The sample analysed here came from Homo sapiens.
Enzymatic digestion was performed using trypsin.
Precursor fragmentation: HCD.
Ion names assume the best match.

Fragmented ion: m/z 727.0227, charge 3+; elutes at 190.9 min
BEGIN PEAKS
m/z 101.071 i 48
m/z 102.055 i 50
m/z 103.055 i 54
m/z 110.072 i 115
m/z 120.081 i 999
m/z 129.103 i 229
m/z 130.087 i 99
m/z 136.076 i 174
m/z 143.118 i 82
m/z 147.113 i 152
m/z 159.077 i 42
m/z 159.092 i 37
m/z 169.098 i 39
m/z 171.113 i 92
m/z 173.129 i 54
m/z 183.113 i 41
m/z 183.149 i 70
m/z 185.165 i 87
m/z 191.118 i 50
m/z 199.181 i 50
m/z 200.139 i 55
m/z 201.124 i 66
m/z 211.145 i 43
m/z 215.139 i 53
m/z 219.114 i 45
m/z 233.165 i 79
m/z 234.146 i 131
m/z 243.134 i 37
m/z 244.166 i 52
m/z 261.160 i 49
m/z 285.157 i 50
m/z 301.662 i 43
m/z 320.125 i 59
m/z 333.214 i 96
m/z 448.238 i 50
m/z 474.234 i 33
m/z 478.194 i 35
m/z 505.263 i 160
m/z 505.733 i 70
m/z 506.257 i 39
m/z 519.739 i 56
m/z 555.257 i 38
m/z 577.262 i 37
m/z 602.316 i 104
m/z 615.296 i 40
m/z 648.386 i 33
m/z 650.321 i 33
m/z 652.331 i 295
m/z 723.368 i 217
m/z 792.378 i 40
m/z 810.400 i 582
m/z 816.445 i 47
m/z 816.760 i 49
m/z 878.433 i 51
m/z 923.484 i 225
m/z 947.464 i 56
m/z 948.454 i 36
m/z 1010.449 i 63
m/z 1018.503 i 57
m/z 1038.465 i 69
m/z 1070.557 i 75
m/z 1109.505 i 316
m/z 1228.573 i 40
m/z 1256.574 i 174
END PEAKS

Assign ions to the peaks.
147.113: y1 +K
234.146: y2 +S
333.214: y3 +V
448.238: y4 +D
505.263: y5 +G
652.331: y6 +F
723.368: y7 +A
810.400: y8 +S
923.484: y9 +L
1070.557: y10 +F
171.113: b2 +VA
285.157: b3 +N
648.386: b6 +ILH
878.433: b8 +DD
1038.465: b9 +C[+57.0215]
519.739: b9(2+)
1109.505: b10 +A
555.257: b10(2+)
1256.574: b11 +F
129.103: y1-H2O
130.087: y1-NH3
143.118: a2
1228.573: a11
159.077: int(SA)
173.129: int(LS-CO)
183.113: int(LS-H2O)
191.118: int(AF-CO)
201.124: int(LS)
219.114: int(AF)
233.165: int(FL-CO)
261.160: int(FL)
320.125: int(FGD)
110.072: immonium H
120.081: immonium F

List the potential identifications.
VANILHDDC[+57.0215]AFLSAFGDVSK
Confidence: confident
Also possible: -